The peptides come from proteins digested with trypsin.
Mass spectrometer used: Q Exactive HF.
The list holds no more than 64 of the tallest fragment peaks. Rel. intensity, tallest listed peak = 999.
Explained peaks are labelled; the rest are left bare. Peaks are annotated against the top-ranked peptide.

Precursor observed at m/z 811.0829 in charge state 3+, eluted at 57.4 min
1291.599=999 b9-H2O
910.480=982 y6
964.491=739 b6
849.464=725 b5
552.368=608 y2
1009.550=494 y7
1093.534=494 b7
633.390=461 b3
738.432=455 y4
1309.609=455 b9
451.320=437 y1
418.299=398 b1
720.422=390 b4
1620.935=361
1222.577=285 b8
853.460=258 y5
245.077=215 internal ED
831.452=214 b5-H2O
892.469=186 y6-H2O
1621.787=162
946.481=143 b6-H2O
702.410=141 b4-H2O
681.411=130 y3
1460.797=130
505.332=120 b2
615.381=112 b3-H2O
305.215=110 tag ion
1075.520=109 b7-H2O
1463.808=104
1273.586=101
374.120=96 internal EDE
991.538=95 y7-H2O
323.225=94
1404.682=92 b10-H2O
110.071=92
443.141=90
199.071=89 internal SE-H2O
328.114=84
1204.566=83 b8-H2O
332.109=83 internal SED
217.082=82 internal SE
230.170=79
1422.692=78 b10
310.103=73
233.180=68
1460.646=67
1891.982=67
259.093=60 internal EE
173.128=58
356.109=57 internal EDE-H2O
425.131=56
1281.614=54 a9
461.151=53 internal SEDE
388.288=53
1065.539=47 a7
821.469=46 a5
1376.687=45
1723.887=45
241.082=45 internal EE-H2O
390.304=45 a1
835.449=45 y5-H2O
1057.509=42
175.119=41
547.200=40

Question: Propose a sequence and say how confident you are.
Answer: (tmtpro)-ISQSEDEESIVGDGETK(tmtpro) [very strong, 99%]

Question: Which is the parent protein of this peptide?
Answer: Stannin (Snn, P61808), residues 41 to 57.

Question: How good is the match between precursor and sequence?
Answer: The m/z calculates to 811.0826, so the error is +0.4 ppm.

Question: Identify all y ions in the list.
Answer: y1, y2, y3, y4, y5, y6 and y7.

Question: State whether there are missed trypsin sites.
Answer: None present.